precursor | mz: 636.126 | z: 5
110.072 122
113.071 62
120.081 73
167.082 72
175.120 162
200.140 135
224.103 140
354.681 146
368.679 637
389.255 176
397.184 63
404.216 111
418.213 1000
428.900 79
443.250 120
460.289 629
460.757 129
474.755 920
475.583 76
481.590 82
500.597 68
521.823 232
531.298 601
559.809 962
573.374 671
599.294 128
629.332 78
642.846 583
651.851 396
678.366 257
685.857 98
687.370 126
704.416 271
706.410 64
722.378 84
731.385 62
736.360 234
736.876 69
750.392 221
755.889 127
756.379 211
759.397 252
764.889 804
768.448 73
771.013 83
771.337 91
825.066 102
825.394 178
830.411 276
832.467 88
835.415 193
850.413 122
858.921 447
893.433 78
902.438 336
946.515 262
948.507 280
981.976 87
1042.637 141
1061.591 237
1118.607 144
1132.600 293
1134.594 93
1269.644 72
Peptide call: RGDNVGHVIIGPSASGMGTTHWNQMLATLR - 99%
Mods: none
Theoretical neutral mass: 3175.5768 Da
Bond coverage: 20 of 29
Neutral mass: 3175.594 Da
Fragment matches:
110.07  imm H
175.12  y1
368.68  b7++
389.26  y3
397.18  internal-GTTH
418.21  b8++
460.29  y4
474.76  b9++
531.30  b10++
559.81  b11++
573.37  y5
599.29  b6
642.85  b13-H2O++
651.85  b13++
678.37  b14-H2O++
685.86  y11++
687.37  b14++
704.42  y6
722.38  b15-NH3++
750.39  b16-H2O++
755.89  y13-H2O++
756.38  y13-NH3++
759.40  b16++
764.89  y13++
825.07  b24+++
825.39  b24+++ 13C
830.41  y14++
832.47  y7
835.42  b8
850.41  y15-NH3++
858.92  y15++
893.43  y16-H2O++
902.44  y16++
946.52  y8
948.51  b9
1061.59  b10
1118.61  b11
1132.60  y9

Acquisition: Origin (species): Homo sapiens. Ion dissociation was performed by HCD.